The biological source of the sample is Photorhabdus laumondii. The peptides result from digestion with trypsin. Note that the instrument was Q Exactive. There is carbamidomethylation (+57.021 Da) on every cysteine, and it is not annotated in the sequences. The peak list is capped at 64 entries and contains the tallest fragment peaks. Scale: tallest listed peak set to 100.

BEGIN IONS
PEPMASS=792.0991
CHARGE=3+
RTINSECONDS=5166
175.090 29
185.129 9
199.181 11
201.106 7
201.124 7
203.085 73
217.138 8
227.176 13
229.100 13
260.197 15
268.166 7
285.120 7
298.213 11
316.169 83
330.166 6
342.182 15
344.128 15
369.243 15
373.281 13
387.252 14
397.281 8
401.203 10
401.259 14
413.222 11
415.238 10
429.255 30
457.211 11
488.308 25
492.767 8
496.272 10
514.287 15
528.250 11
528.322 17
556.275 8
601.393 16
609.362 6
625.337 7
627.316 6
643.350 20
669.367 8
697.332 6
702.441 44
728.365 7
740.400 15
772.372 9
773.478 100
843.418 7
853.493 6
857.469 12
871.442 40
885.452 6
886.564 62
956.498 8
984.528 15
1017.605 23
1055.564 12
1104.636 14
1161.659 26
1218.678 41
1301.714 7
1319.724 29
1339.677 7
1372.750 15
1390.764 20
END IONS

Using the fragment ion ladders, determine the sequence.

The precursor at m/z 792.0991, charge 3+, has a neutral mass of 2373.275 Da.

Stepping through the y ions from the C-terminus, beginning from water plus a proton (19.018):
y2 260.197: +241.179 = maybe K + L/I; order not shown
y3 373.281: +113.084 = L/I
y4 488.308: +115.027 = D
y5 601.393: +113.085 = L/I
y6 702.441: +101.048 = T
y7 773.478: +71.037 = A
y8 886.564: +113.086 = L/I
y9 1017.605: +131.041 = M
y10 1104.636: +87.031 = S
y11 1161.659: +57.023 = G
y12 1218.678: +57.019 = G
y13 1319.724: +101.046 = T
y14 1390.764: +71.040 = A
Spacing between the final y ion and MH+: 983.52 = an open gap

b fragments, read from the N-terminus, starting with one proton (1.007):
b2 203.085: +202.078 = maybe A + M, or D + S, or T + T; order not shown
b3 316.169: +113.084 = L/I
b4 429.255: +113.086 = L/I
b5 528.322: +99.067 = V
b6 643.350: +115.028 = D
b7 740.400: +97.050 = P
b8 871.442: +131.042 = M
b9 984.528: +113.086 = L/I
b10 1055.564: +71.036 = A

That gives [202.078]LLVDPMLATGGSMLATLDL[241.179]; these steps do not settle the rest. Leu and Ile weigh the same, so both are written L.

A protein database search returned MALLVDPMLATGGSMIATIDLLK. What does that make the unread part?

- MA: calculated 202.078, observed 202.078
- LK: calculated 241.179, observed 241.179
The whole peptide comes to 2373.272 Da, against 2373.275 measured.

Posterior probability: 99%
Fragment ions:
175.090 → a2
185.129 → int. AL
199.181 → int. LL-CO
201.106 → int. PM-CO
203.085 → b2
227.176 → int. LL
229.100 → int. PM
260.197 → y2
298.213 → int. ALL
316.169 → b3
330.166 → int. TID
342.182 → int. PML
344.128 → int. DPM
373.281 → y3
397.281 → int. ALLV
401.203 → int. ATID
401.259 → a4
413.222 → int. PMLA
429.255 → b4
457.211 → int. DPML
488.308 → y4
528.322 → b5
601.393 → y5
625.337 → b6-H2O
643.350 → b6
702.441 → y6
740.400 → b7
773.478 → y7
857.469 → y17-H2O++
871.442 → b8
886.564 → y8
984.528 → b9
1017.605 → y9
1055.564 → b10
1104.636 → y10
1161.659 → y11
1218.678 → y12
1301.714 → y13-H2O
1319.724 → y13
1339.677 → b14-H2O
1372.750 → y14-H2O
1390.764 → y14